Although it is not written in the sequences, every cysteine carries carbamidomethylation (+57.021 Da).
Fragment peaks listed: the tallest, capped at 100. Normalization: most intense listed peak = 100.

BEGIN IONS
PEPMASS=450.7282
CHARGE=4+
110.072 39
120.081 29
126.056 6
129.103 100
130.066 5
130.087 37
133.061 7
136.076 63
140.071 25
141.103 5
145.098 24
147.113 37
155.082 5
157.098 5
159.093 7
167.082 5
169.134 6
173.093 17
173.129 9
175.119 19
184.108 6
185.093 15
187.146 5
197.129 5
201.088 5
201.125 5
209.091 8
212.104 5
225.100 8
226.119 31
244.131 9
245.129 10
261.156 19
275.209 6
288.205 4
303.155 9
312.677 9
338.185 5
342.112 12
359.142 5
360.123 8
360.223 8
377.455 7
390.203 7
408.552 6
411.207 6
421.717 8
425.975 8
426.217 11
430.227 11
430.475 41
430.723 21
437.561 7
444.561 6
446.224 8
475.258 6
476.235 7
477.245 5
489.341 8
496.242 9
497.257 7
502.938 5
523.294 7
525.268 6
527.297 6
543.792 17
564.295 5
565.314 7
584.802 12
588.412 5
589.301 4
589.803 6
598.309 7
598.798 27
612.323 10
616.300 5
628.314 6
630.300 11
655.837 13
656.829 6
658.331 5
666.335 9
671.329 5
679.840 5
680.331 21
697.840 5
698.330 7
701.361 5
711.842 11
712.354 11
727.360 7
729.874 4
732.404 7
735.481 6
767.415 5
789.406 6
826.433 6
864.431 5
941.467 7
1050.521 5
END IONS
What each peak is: 147.11 is y1+, 261.16 is y2+, 360.22 is y3+, 523.29 is y4+, 767.42 is y6+, 543.79 is y8++, 612.32 is y9++, 408.55 is y9+++, 655.84 is y10++, 437.56 is y10+++, 475.26 is y11+++, 129.10 is y1-H2O+, 130.09 is y1-NH3+, 244.13 is y2-NH3+, 212.10 is b2-H2O+, 359.14 is b3-H2O+, 360.12 is b3-NH3+, 630.30 is b10-H2O++, 711.84 is b11-H2O++, 446.22 is precursor-H2O++++, 338.19 is internal-LSH, 564.30 is internal-YRPF, 110.07 is immonium H, 120.08 is immonium F, 136.08 is immonium Y
Sequence: QTM[Oxidation]LSHYRPFYVNK (99%)
Precursor error: +0.7 ppm
From protein: Tripartite motif-containing protein 29 (TRIM29, Q14134)
Neutral mass: 1798.884 Da
Order not fixed by the main ion series: Q1-M3, Y7-R8, P9-F10

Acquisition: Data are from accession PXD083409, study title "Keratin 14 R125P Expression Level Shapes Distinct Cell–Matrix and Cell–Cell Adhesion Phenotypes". Species of origin: Homo sapiens. The sample: material: integrin adhesion complexes from keratinocytes; time: 72 h culture; extract: DTBP-crosslinked integrin adhesion complex isolation, in-gel trypsin digestion. Cleaved with trypsin. Mass spectrometer used: Q Exactive HF.